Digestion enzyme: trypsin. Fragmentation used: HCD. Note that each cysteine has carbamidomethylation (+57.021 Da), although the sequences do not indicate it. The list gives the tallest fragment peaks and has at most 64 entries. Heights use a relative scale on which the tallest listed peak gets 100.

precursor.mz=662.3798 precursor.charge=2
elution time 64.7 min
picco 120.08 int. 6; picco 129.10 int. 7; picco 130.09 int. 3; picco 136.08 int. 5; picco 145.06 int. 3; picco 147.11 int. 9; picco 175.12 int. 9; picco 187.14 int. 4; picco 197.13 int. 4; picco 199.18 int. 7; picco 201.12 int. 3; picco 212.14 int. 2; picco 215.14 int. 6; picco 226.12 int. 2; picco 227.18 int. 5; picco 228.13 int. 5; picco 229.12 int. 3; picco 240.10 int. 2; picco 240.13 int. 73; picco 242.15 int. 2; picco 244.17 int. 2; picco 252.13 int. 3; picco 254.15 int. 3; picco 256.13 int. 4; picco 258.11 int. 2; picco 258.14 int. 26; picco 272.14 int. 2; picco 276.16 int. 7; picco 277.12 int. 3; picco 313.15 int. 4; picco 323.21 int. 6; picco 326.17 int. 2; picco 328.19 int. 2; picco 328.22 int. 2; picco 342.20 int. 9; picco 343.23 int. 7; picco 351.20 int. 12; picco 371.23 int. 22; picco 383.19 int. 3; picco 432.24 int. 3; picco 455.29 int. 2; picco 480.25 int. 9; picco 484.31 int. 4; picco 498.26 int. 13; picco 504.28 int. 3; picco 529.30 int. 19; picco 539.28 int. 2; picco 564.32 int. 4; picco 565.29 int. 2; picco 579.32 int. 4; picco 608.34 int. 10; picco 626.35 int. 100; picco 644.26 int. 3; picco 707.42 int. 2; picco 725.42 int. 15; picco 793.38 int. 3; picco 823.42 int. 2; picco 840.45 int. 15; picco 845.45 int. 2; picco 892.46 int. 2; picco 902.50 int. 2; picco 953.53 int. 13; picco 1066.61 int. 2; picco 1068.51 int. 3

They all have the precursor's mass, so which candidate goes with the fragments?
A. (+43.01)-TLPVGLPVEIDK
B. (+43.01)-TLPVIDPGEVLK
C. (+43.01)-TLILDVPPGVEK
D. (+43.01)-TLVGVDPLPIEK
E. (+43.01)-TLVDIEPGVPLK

Option C, (+43.01)-TLILDVPPGVEK.

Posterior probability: 99%
Ion assignments:
mz,ion
129.10,y1-H2O+
130.09,y1-NH3+
145.06,b1+
147.11,y1+
197.13,internal VP
199.18,internal LI-CO
201.12,internal LD-CO
227.18,internal LI
229.12,internal LD
240.13,b2-H2O+
252.13,internal PPG
254.15,internal PGV
258.14,b2+
276.16,y2+
328.19,internal LDV
342.20,internal ILD
343.23,a3+
351.20,internal VPPG
371.23,b3+
383.19,internal PGVE
432.24,y4+
455.29,internal LILD
480.25,internal PPGVE
484.31,b4+
529.30,y5+
608.34,y6-H2O+
626.35,y6+
707.42,y7-H2O+
725.42,y7+
823.42,y8-NH3+
840.45,y8+
953.53,y9+
1066.61,y10+